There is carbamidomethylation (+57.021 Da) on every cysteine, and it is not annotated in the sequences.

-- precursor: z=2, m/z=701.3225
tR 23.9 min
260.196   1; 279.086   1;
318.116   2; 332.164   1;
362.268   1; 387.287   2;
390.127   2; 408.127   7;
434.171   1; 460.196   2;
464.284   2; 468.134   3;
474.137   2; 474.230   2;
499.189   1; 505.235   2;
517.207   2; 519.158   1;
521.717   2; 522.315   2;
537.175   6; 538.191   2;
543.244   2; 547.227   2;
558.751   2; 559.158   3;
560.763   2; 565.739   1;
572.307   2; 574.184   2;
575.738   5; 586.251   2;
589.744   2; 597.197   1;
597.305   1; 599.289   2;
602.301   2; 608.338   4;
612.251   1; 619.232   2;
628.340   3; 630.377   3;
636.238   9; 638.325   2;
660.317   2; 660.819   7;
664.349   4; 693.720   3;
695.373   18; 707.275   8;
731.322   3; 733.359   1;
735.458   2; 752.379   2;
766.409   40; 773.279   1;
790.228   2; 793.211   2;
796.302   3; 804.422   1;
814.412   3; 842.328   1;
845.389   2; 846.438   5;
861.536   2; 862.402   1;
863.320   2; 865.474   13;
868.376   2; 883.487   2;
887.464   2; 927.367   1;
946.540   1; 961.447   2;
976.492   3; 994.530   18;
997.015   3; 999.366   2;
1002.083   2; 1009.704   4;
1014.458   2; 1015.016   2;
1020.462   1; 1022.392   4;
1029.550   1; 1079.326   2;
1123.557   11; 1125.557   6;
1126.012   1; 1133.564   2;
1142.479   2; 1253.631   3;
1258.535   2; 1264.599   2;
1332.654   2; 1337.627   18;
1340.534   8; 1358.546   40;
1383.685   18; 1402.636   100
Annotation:
- 260.196: y2 +LK
- 464.284: y4 +GF
- 608.338: y6 +SG
- 695.373: y7 +S
- 766.409: y8 +A
- 865.474: y9 +V
- 994.530: y10 +E
- 1123.557: y11 +E
- 279.086: b2 +M(ox)M
- 408.127: b3 +E
- 537.175: b4 +E
- 636.238: b5 +V
- 707.275: b6 +A
- 976.492: y10-H2O
- 519.158: b4-H2O
- 863.320: b8-H2O
Sequence: M(ox)MEEVASSGGFLK
Assignment confidence: 70%
Also possible: MM(ox)EEVASSGGFLK (25%)
Localization is not certain.

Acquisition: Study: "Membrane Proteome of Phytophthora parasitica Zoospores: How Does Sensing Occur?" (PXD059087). The biological material was derived from Phytophthora nicotianae. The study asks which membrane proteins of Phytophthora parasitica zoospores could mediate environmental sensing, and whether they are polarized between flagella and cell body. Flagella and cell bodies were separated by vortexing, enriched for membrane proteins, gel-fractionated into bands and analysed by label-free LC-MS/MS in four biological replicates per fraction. Digestion enzyme: trypsin. These spectra were measured on timsTOF Pro.